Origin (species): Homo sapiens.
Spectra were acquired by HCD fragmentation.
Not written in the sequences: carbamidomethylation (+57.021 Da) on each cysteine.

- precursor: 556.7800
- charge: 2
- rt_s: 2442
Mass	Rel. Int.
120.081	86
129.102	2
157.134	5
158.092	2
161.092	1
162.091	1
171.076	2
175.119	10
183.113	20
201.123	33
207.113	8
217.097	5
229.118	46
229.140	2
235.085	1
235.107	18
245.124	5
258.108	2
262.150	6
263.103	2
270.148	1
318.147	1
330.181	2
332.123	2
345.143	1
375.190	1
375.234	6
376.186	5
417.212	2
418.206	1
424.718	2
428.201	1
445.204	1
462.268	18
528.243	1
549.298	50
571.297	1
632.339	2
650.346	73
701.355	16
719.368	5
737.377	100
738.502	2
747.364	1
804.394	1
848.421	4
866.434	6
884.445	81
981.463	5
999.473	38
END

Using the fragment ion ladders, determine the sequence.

The precursor is at m/z 556.7800, its charge is 2+, and its neutral mass is 1111.545 Da.

y series (read from the C-terminus; start 19.018, water plus a proton):
y1 175.119: +156.101 = R
y2 262.150: +87.031 = S
y3 375.234: +113.084 = L/I
y4 462.268: +87.034 = S
y5 549.298: +87.030 = S
y6 650.346: +101.048 = T
y7 737.377: +87.031 = S
y8 884.445: +147.068 = F
y9 999.473: +115.028 = D
What remains between the final y ion and the whole peptide (MH+)? 113.08 = L/I

For the b series, read from the N-terminus and start from a proton (1.007):
b2 229.118: +228.111 = a gap, perhaps D + L/I, or E + V, or M + P
b3 376.186: +147.068 = F

We match the spectrum to LDFSTSSLSR, calculated mass 1111.551 Da. The mass differences alone cannot distinguish L from I.

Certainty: firm, 99%
Marked peaks:
F immonium 120.081
y1-NH3 158.092
y1 175.119
a2 201.123
int FS-CO 207.113
int FS-H2O 217.097
b2 229.118
int FS 235.107
y2-NH3 245.124
y2 262.150
int DF 263.103
y3 375.234
b3 376.186
b4-H2O 445.204
y4 462.268
y5 549.298
y6-H2O 632.339
y6 650.346
y7-H2O 719.368
y7 737.377
y8-H2O 866.434
y8 884.445
y9-H2O 981.463
y9 999.473